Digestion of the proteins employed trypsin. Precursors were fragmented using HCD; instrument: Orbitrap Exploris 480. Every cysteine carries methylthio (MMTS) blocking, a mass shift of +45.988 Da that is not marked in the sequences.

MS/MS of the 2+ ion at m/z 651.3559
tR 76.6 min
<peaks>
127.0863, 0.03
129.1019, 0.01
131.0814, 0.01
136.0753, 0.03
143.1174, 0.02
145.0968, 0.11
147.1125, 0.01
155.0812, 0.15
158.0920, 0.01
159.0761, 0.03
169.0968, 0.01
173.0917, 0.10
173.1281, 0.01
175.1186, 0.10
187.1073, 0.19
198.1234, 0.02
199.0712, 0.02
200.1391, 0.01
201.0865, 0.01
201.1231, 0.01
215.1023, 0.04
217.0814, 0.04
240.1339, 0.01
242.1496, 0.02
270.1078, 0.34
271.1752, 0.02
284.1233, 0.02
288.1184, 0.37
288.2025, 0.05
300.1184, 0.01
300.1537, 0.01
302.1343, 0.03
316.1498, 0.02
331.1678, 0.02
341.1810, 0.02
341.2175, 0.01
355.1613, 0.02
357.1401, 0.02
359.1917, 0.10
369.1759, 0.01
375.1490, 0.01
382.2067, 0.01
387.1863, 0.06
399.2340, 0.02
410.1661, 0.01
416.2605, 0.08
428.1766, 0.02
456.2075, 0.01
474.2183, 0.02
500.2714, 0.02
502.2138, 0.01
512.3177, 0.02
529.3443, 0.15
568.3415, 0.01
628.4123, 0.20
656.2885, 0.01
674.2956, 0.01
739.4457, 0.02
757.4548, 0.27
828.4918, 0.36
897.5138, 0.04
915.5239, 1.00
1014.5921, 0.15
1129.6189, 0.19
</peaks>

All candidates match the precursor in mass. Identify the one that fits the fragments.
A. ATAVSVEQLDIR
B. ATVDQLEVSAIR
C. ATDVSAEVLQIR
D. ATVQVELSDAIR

C
Matches (b and y ions) = 4 for A, 6 for B, 15 for C and 4 for D.

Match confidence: almost certain, 99%
Peak labels: y1 175.1186, y2 288.2025, y3 416.2605, y4 529.3443, y5 628.4123, y6 757.4548, y7 828.4918, y8 915.5239, y9 1014.5921, y10 1129.6189, b2 173.0917, b3 288.1184, b4 387.1863, b5 474.2183, b7 674.2956, y1-NH3 158.0920, y2-NH3 271.1752, y3-NH3 399.2340, y4-NH3 512.3177, y6-H2O 739.4457, y8-H2O 897.5138, b2-H2O 155.0812, b3-H2O 270.1078, b4-H2O 369.1759, b5-H2O 456.2075, b7-H2O 656.2885, a2 145.0968, a4 359.1917, int. SA-CO 131.0814, int. SA 159.0761, int. VS-H2O 169.0968, int. VS 187.1073, int. TD-H2O 199.0712, int. AE 201.0865, int. DV 215.1023, int. TD 217.0814, int. LQ 242.1496, int. DVS-H2O 284.1233, int. AEV 300.1537, int. DVS 302.1343, int. TDV 316.1498, int. VLQ 341.2175